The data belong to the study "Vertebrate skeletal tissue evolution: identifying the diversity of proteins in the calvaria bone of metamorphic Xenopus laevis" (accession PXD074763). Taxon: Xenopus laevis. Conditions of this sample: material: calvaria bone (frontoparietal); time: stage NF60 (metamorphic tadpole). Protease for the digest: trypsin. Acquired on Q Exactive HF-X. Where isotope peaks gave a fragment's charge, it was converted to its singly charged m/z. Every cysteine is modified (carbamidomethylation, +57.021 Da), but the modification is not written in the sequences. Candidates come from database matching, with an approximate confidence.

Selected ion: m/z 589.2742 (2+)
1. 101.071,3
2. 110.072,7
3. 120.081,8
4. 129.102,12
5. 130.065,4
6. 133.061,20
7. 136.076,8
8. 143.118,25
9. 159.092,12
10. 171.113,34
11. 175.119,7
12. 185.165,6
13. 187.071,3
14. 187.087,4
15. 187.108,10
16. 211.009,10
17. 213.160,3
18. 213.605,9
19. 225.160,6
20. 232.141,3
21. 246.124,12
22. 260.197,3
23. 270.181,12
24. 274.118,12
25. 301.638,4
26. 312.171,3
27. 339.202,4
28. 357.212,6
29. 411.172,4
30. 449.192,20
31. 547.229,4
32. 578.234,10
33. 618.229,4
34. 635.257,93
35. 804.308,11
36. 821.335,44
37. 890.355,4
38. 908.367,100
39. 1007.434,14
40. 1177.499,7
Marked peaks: y1 +R at 175.119; y2 +G at 232.141; y4 +GC at 449.192; y5 +E at 578.234; y6 +G at 635.257; y7 +W at 821.335; y7²⁺ at 411.172; y8 +S at 908.367; y9 +V at 1007.434; b2 +GL at 171.113; b3 +V at 270.181; b4 +S at 357.212; y6-NH3 at 618.229; y7-NH3 at 804.308; y8-H2O at 890.355; b4-H2O at 339.202; a2 at 143.118; int(LV-CO) at 185.165; int(GE) at 187.071; int(VS) at 187.108; int(LV) at 213.160; int(SW-CO) at 246.124; int(SW) at 274.118; imm. W at 159.092
Peptide candidates: {"GLVSWGEGCGR": 0.95}
PTMs: only the fixed ones
Monoisotopic mass: 1176.5346 Da
Mass error: -0.6 ppm
Peptide ends: one end was not made by the enzyme